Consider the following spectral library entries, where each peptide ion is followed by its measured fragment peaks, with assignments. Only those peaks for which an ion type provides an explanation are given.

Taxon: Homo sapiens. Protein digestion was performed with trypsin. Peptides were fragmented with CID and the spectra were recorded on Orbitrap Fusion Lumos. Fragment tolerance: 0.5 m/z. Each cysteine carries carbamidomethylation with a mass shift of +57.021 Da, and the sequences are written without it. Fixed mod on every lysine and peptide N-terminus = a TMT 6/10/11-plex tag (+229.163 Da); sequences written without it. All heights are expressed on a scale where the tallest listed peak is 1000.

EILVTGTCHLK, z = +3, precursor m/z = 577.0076
313.71 (310) y_3++, 376.31 (896) y_1, 444.32 (218) y_5++ or a_2, 463.55 (127) b_7-H2O++, 489.42 (848) y_2, 523.41 (202) y_7++, 571.07 (1000) prec-H2O+++, 585.46 (221) b_3,
611.88 (120) b_9-H2O++, 620.89 (554) b_9++, 626.49 (439) y_3, 668.52 (148) b_10-H2O++, 677.45 (412) b_10++, 684.56 (272) b_4, 786.62 (344) y_4, 787.58 (205) y_4 13C,
842.59 (117) b_6, 943.60 (166) b_7, 1103.65 (215) b_8
Probability: 99%

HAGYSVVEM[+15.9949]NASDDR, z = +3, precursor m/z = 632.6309
373.15 (212) b_5++, 422.75 (606) b_6++, 472.26 (812) b_7++, 492.22 (501) y_4, 526.75 (251) y_9++, 536.88 (794) b_8++, 563.37 (262) y_5, 610.46 (707) b_9++,
667.49 (388) b_10++, 677.29 (427) y_6, 702.98 (1000) b_11++, 746.43 (398) b_12++, 803.88 (326) b_13++, 824.36 (381) y_7, 844.49 (380) b_6, 861.40 (204) b_14++,
943.57 (173) b_7, 953.37 (540) y_8, 1052.55 (327) y_9
Probability: 99%